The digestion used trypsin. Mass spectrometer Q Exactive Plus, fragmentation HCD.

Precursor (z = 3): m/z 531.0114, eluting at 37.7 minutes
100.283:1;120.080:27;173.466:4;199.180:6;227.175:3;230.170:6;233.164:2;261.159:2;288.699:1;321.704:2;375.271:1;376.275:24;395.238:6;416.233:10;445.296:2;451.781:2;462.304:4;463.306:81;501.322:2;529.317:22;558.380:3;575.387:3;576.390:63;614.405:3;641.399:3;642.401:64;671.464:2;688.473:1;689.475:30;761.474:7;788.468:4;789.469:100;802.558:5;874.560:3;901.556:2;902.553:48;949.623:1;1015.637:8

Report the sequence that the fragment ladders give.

A precursor at m/z 531.0114 with charge 3+ means a neutral mass of 1590.012 Da.

The y ions, taken from the C-terminus, build up from water plus a proton (19.018):
y1 376.275: +357.257 = K(+229.16)
y2 463.306: +87.031 = S
y3 576.390: +113.084 = L/I
y4 689.475: +113.085 = L/I
y5 802.558: +113.083 = L/I
y6 949.623: +147.065 = F
Last y -> MH+ (whole peptide): 641.40 = a gap that this step does not resolve

Beginning at a proton (1.007), read the b ions from the N-terminus:
b(n) 416.233: +415.226 = possibly W, or A + D, or E + G, after taking off the terminal +229.16
b(n) 529.317: +113.084 = L/I
b(n) 642.401: +113.084 = L/I
b(n) 789.469: +147.068 = F
b(n) 902.553: +113.084 = L/I
b(n) 1015.637: +113.084 = L/I
Final b -> MH+ less water: 557.37 = a gap that this step does not resolve

Result: [gap 415.226]LLFLLLSK[TMT6plex], incomplete where a mass is shown. L = Leu or Ile.

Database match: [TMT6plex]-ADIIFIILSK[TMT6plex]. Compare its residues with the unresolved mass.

[TMT6plex]-AD weighs 415.227, for the gap of 415.226.
Calculated mass 1590.016 Da; observed 1590.012 Da.

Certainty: 99%
What each peak is: 120.08 [imm(F)]; 199.18 [internal II-CO]; 227.18 [internal II]; 230.17 [intact tag]; 233.16 [internal IF-CO]; 261.16 [internal IF]; 288.70 [y_3++]; 376.28 [y_1+]; 416.23 [b_2+]; 445.30 [y_2-H2O+]; 463.31 [y_2+]; 501.32 [a_3+]; 529.32 [b_3+]; 558.38 [y_3-H2O+]; 576.39 [y_3+]; 614.41 [a_4+]; 642.40 [b_4+]; 671.46 [y_4-H2O+]; 689.48 [y_4+]; 761.47 [a_5+]; 789.47 [b_5+]; 802.56 [y_5+]; 874.56 [a_6+]; 902.55 [b_6+]; 949.62 [y_6+]; 1015.64 [b_7+]